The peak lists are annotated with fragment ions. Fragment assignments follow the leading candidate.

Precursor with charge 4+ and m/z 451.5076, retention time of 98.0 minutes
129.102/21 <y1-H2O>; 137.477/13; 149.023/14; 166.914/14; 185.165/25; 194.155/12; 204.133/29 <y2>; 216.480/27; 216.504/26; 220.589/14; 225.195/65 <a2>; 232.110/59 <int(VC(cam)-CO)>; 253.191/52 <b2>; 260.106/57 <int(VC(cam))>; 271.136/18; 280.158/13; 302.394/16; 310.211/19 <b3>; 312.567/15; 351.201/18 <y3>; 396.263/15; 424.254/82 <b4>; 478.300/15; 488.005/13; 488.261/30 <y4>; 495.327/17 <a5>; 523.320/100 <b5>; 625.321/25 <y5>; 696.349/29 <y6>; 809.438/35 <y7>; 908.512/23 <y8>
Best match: (+26)-LLGNVLVC(cam)VLAHHFGK
Confidence in the match: probable
Competing matches: none close
Mods: an acetaldehyde adduct on the N-terminus and carbamidomethylation on C8; Calculated monoisotopic mass: 1802.0025 Da; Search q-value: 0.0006; Source protein: Hemoglobin subunit beta (HBB, P68871); Organism: Homo sapiens; Measured neutral mass: 1802.001 Da

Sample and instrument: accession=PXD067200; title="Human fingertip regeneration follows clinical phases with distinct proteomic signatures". The sample originates from Homo sapiens. Experimental condition: material: wound fluid; clinical group: fingertip amputation wound; treatment: silicone finger cap. The proteins were cleaved with trypsin. The instrument was Q Exactive HF.